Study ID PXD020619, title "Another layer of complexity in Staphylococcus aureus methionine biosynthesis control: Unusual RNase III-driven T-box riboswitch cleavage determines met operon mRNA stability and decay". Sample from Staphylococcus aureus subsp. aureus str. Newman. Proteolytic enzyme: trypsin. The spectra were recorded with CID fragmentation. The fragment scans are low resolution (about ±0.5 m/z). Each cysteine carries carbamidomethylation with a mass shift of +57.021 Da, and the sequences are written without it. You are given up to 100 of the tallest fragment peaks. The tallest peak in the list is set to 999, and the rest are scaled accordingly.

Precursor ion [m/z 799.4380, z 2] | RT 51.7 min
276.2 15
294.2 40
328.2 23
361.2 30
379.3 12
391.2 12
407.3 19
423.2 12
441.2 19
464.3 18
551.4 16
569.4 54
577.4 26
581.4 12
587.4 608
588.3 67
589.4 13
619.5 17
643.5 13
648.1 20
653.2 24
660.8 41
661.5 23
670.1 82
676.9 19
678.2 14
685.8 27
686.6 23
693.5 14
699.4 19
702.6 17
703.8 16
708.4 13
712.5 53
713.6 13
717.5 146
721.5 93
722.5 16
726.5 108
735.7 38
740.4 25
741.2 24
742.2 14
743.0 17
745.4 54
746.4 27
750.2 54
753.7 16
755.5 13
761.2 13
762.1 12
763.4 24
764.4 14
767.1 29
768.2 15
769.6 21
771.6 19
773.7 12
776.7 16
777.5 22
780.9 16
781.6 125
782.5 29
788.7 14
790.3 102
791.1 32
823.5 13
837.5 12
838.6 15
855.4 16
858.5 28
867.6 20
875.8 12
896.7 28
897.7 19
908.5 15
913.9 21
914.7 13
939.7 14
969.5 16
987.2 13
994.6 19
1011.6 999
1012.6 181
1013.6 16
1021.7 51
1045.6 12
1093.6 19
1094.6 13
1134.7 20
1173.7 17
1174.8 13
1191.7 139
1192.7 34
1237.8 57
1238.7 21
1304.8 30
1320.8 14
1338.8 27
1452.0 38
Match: VGHIGLYRDPETLK
Estimated confidence: 0.99
Runners-up: none
PTMs: none
Formula: C72H116N20O21
Monoisotopic mass: 1596.8624 Da
Bonds covered: 10 of 13
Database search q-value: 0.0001
Protein's organism: Staphylococcus aureus
Fragment annotation: 1011.6: b(9)+, 587.4: y(5)+, 1012.6: b(9)+ M+1, 717.5: b(13)-H2O++, 1191.7: y(10)+, 726.5: b(13)++, 790.3: parent-H2O++, 721.5: y(12)++, 670.1: b(12)++, 588.3: y(5)+ M+1, 1237.8: b(11)+, 569.4: y(5)-H2O+, 1021.7: y(8)+, 294.2: b(3)+, 1192.7: y(10)+ M+1, 361.2: y(3)+, 1304.8: y(11)+, 896.7: b(8)+, 858.5: y(7)+, 1338.8: b(12)+, 577.4: b(6)+, 740.4: b(7)+, 1238.7: b(11)+ M+1, 897.7: b(8)+ M+1